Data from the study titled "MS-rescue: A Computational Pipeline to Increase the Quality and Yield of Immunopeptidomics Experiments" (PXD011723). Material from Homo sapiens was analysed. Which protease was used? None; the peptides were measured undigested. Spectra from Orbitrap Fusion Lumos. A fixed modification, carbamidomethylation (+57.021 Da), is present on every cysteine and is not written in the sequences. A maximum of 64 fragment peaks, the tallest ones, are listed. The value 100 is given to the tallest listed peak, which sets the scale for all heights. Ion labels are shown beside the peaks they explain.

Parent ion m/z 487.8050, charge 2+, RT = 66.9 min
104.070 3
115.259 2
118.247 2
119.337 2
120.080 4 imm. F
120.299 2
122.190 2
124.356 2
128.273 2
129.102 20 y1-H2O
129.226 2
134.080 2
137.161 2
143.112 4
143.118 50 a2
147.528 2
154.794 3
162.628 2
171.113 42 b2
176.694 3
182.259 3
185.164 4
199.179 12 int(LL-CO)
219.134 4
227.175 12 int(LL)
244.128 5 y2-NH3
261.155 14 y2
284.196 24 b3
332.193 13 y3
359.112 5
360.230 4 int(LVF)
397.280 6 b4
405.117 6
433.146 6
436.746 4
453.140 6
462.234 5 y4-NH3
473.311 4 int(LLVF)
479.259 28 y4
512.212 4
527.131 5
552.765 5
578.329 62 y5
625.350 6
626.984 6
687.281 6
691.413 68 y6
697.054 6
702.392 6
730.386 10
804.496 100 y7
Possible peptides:
* AVLLVFANK, almost certain, 99%
Mods: none
Precursor error: -0.6 ppm
Bond coverage: 6 of 8
Order not fixed by the main ion series: A1-V2, N8-K9